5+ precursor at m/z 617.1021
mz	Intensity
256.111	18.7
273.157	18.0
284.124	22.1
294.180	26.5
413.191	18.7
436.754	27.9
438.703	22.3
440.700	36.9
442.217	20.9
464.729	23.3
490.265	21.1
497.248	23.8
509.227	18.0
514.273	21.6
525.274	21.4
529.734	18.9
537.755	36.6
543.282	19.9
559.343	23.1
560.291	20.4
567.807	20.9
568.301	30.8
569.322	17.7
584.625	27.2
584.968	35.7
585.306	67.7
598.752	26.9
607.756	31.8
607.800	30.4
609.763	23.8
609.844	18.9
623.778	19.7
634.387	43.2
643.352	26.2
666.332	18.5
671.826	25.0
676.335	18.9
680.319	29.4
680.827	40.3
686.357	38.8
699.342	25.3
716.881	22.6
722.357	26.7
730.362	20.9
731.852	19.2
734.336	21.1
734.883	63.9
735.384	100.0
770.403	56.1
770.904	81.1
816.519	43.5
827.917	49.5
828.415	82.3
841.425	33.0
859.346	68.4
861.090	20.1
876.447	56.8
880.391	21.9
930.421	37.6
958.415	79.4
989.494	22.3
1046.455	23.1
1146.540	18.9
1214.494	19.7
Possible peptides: {"WSVSGDREDAAGVPDAPSHFQHTAGLVFK": "90%"}
Bonds covered: 9 of 28
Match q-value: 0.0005
Residues the ladder does not order: W1-E8, D9-V13, S18-Q21, H22-T23, A24-V27, F28-K29
Interpreted peaks: y13++ M+1 = 735.384, y15++ M+1 = 828.415, y14++ M+1 = 770.904, y13++ = 734.883, y16++ = 876.447, y14++ = 770.403, y15++ = 827.917, y6+ = 634.387, y12++ = 686.357, b12-NH3++ = 607.756, y8++ = 436.754, y16+++ = 584.625, y21+++ = 722.357, y2+ = 294.180, internal PDA = 284.124, y13+++ = 490.265, internal PSHFQH = 734.336, b12-NH3+ = 1214.494, b2-H2O+ = 256.111, internal HFQ = 413.191

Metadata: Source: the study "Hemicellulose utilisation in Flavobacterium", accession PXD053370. Source species: Flavobacterium sp. F52. Conditions of this sample: strain: DSM2064 (UW101); material: whole cells; medium: minimal A medium with xyloglucan. Proteins were proteolysed with trypsin. Spectrometer: Orbitrap Fusion.